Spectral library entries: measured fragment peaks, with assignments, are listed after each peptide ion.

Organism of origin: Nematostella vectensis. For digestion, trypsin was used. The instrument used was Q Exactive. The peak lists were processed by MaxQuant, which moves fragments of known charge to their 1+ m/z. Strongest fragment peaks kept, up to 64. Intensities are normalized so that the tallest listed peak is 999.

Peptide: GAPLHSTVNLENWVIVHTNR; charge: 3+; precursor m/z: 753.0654
[159.092 327] = imm(W)
[173.129 219] = int. TV-CO
[175.119 79] = y1
[183.149 73]
[201.087 56]
[201.123 82] = int. TV
[226.119 82] = b3
[235.118 41]
[253.130 84]
[267.149 44]
[273.134 40]
[280.140 59]
[289.161 43] = y2
[348.203 40] = int. PLH
[390.210 161] = y3
[419.748 61] = y7++
[448.266 44] = a5
[476.263 69] = b5
[527.268 516] = y4
[617.328 58]
[626.336 570] = y5
[646.327 58] = b7-H2O
[701.841 56] = b13-NH3++
[710.360 177] = b13++
[710.715 73]
[710.848 84]
[734.302 170]
[739.421 999] = y6
[747.383 158] = precursor-NH3+++
[747.697 133]
[763.408 76] = b8
[793.406 96]
[821.418 113]
[828.386 46]
[838.489 521] = y7
[862.462 41]
[877.449 138] = b9
[920.481 165]
[986.449 63]
[990.539 142] = b10
[1019.498 42]
[1024.569 200] = y8
[1042.505 52]
[1105.563 59]
[1110.544 70]
[1119.582 139] = b11
[1138.612 235] = y9
[1233.624 327] = b12
[1267.654 98] = y10
[1320.579 53]
[1360.698 156]
[1391.692 87]
[1419.676 41]
[1485.750 42]
[1533.826 93]
[1716.911 49]
[1764.900 82] = y15-NH3
[1781.927 133] = y15
[1900.969 89] = y16-H2O
[1918.983 300] = y16
[1945.006 81]
[2057.973 67]
[2111.100 132] = y18-H2O
[2257.152 261]
Reliability: confident

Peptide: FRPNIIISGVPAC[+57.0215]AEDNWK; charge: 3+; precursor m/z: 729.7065
[159.092 40] = imm(W)
[167.082 36]
[169.097 54]
[173.056 58]
[175.119 81]
[239.115 66]
[244.166 55]
[275.081 72]
[289.161 35]
[325.187 38] = int. PNI
[332.102 43]
[333.085 50]
[373.154 131]
[447.232 47] = y3
[448.276 57]
[515.260 99]
[562.262 37] = y4
[628.355 146] = b5
[637.792 94]
[638.285 59]
[661.305 64]
[708.429 46]
[732.343 95]
[741.440 224] = b6
[754.389 58]
[762.339 80] = y6
[769.398 43]
[814.427 47]
[824.417 50]
[854.519 42] = b7
[855.499 101]
[863.379 73]
[867.467 60]
[910.502 45]
[922.365 127] = y7
[940.475 89]
[980.570 35] = b9-H2O
[993.405 102] = y8
[998.577 461] = b9
[1010.448 205]
[1020.518 65] = y18++
[1037.537 371]
[1057.568 53]
[1069.653 239] = a10
[1071.603 39]
[1090.463 999] = y9
[1097.645 277] = b10
[1111.516 72]
[1127.619 45]
[1158.635 84]
[1166.536 83]
[1185.630 47]
[1243.571 64]
[1265.668 62]
[1421.642 245]
[1459.781 145]
[1534.735 227]
[1541.653 50]
[1730.846 174]
[1758.728 53]
[1854.777 286]
[1860.905 40]
[1947.986 139]
[2187.115 53]
Reliability: confident

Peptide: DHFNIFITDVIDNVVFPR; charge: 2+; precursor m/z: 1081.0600
[331.234 56]
[341.219 20]
[355.271 15]
[400.162 57] = b3
[419.239 42] = y3
[480.283 39]
[514.206 103] = b4
[557.398 16]
[565.336 19]
[599.298 22]
[609.323 51]
[627.287 119] = b5
[712.399 55]
[724.348 20]
[729.432 14]
[731.417 20] = y6
[741.379 17]
[774.354 65] = b6
[781.412 21]
[800.428 14]
[802.422 18]
[803.442 24]
[837.434 50]
[846.445 38] = y7
[854.459 45]
[887.437 63] = b7
[897.503 100]
[915.492 20]
[917.460 16]
[939.548 20]
[950.531 16]
[959.521 18] = y8
[966.536 121]
[970.498 22]
[1037.558 48]
[1045.863 22]
[1050.582 15]
[1058.595 20] = y9
[1063.549 19]
[1068.584 19]
[1094.590 218]
[1104.476 22]
[1133.557 19]
[1134.586 41]
[1166.112 18]
[1173.607 63]
[1195.638 366]
[1202.601 19]
[1203.580 17]
[1274.677 102] = y11
[1291.695 15]
[1308.725 214]
[1387.757 65] = y12
[1388.743 21]
[1421.806 62]
[1534.824 363] = y13
[1537.806 39]
[1647.904 19] = y14
[1665.854 67]
[1761.941 62] = y15
[1779.902 93]
[1909.021 41] = y16
[2143.110 136]
[2161.115 999] = precursor
Reliability: confident

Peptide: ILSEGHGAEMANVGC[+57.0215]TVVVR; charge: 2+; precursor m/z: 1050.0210
[148.433 76]
[175.119 354] = y1
[195.089 124] = int. GH
[244.165 150]
[247.110 95]
[287.072 78]
[356.117 81]
[373.254 147] = y3
[524.246 199]
[562.336 113]
[577.288 121]
[609.330 267] = a6
[637.325 458] = b6
[660.526 90]
[690.378 108]
[694.351 185] = b7
[733.413 85] = y6
[790.419 425] = y7
[800.379 378] = y15++
[800.891 139]
[818.943 184]
[829.916 89]
[889.488 102] = y8
[893.407 101] = y17++
[894.416 186] = b9
[895.451 93]
[1003.529 172] = y9
[1025.480 114] = b10
[1032.519 168]
[1074.571 525] = y10
[1096.512 259] = b11
[1205.613 169] = y11
[1334.647 139] = y12
[1405.683 193] = y13
[1406.704 155]
[1462.718 779] = y14
[1463.701 487]
[1656.779 402] = y16
[1872.856 535] = y18
[2081.009 999]
[2144.336 100]
Reliability: confident

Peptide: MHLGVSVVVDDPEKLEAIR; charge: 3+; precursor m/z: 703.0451
[166.061 98]
[175.119 99] = y1
[176.107 90]
[187.108 37] = int. VS
[196.090 37]
[221.102 31]
[221.128 81]
[226.118 38] = int. GVS-H2O
[241.112 100] = a2
[244.129 35] = int. GVS
[249.122 33]
[251.150 65] = int. HL
[252.080 181]
[269.106 999] = b2
[286.176 42] = int. VSV
[325.186 83]
[336.166 33]
[339.203 66]
[343.198 45] = int. GVSV
[357.213 33] = int. LGVS
[359.240 51] = y3
[365.235 35] = y6++
[382.190 309] = b3
[409.219 42]
[424.255 33]
[438.271 61]
[439.215 54] = b4
[442.264 36] = int. KLEA
[456.281 35]
[488.282 71] = y4
[510.285 39] = a5
[523.307 48]
[538.279 92] = b5
[601.368 134] = y5
[607.297 30] = b6-H2O
[635.386 73]
[706.369 69] = b7-H2O
[724.377 89] = b7
[729.461 122] = y6
[751.416 37]
[823.450 67] = b8
[852.461 30]
[853.466 37]
[858.499 46] = y7
[931.480 41]
[955.556 983] = y8
[968.494 42]
[1037.543 39] = b10
[1068.535 67]
[1070.585 287] = y9
[1152.565 58] = b11
[1155.569 251]
[1185.610 313] = y10
[1284.675 414] = y11
[1383.750 268] = y12
[1482.815 82] = y13
[1569.841 355] = y14
[1668.913 53] = y15
[1725.934 654] = y16
[1839.018 866] = y17
[1976.082 534] = y18
[2072.086 149]
[2089.107 68]
[2109.125 153]
Reliability: confident